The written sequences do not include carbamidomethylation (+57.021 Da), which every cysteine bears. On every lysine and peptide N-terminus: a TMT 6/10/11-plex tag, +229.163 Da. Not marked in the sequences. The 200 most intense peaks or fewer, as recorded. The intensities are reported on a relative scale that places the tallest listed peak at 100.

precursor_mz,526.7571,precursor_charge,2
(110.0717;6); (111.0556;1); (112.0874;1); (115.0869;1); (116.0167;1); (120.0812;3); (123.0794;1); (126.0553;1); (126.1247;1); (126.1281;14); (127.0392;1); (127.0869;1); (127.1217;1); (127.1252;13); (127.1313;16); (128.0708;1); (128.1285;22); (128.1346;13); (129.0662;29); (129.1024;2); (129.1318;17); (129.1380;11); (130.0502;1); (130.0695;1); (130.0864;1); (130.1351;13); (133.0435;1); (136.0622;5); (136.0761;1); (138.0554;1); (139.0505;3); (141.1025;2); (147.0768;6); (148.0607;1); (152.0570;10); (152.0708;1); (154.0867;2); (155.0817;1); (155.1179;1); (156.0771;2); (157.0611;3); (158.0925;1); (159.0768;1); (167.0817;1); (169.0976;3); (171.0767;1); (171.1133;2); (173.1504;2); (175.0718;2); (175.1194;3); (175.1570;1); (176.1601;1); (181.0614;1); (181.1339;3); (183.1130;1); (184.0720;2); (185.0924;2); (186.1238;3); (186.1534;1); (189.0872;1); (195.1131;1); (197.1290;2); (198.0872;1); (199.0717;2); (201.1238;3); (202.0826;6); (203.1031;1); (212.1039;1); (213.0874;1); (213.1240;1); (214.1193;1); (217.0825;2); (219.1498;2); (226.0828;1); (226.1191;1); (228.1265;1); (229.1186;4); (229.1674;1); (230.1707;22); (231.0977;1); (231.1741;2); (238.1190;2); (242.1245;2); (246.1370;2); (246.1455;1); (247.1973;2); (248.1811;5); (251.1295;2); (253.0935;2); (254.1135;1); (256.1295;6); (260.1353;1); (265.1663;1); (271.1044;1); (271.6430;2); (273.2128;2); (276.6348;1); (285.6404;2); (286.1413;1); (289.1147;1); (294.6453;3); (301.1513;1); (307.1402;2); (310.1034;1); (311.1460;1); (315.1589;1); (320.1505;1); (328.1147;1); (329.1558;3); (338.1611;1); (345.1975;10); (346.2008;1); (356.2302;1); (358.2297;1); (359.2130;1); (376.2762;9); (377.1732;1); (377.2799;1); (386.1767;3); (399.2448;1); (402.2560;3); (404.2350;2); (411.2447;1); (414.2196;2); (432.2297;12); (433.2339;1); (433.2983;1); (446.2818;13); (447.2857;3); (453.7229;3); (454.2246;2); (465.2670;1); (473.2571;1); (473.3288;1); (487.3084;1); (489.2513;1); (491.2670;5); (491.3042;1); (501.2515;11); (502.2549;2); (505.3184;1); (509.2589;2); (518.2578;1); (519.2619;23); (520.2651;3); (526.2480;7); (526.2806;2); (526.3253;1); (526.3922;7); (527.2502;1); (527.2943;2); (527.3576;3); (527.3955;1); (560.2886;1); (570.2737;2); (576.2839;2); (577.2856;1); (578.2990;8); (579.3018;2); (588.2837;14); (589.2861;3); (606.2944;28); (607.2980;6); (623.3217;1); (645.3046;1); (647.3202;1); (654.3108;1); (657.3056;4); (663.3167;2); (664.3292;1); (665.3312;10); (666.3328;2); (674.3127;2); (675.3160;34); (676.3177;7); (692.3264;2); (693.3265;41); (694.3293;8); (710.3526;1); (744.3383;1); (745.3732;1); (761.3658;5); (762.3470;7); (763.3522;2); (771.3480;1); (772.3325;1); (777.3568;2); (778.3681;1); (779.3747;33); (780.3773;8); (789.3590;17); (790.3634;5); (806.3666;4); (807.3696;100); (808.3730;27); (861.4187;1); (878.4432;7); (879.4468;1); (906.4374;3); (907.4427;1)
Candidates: {"TCSDGGAR": "85%"}
Mods: only the fixed ones
Molecular formula: C37[13C]4H70N13[15N]O16S
Calculated mass: 1051.4919 Da
Backbone bonds with an ion: 5 of 7
Species: Mus musculus
Observed mass: 1051.500 Da
Stretches of unproven order: T1-C2
Fragment annotation:
R-NH3 immonium: 112.0874
tag reporter: 126.1247
tag reporter: 126.1281
tag reporter: 127.1217
tag reporter: 127.1252
tag reporter: 127.1313
tag reporter: 128.1285
tag reporter: 128.1346
tag reporter: 129.1318
tag reporter: 129.1380
tag reporter: 130.1351
C(cam) immonium: 133.0435
y1-NH3: 158.0925
y1: 175.1194
y5-H2O^2: 229.1186
y5^2: 238.1190
b2-H2O: 473.2571
b2: 491.2670
parent-NH3^2: 518.2578
b3-H2O: 560.2886
b3: 578.2990
b3 isotope: 579.3018
a4: 665.3312
a4 isotope: 666.3328
b4-H2O: 675.3160
b4-H2O isotope: 676.3177
b4: 693.3265
b4 isotope: 694.3293
a6: 779.3747
a6 isotope: 780.3773
b6-H2O: 789.3590
b6-H2O isotope: 790.3634
b6: 807.3696
b6 isotope: 808.3730
b7: 878.4432
b7 isotope: 879.4468

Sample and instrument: Organism(s): Mus musculus. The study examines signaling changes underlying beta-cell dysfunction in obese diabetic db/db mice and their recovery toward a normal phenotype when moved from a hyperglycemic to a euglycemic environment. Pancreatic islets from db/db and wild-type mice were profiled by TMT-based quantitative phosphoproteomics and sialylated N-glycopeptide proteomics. Sample details: strain: C57BL/6J; material: pancreatic islets.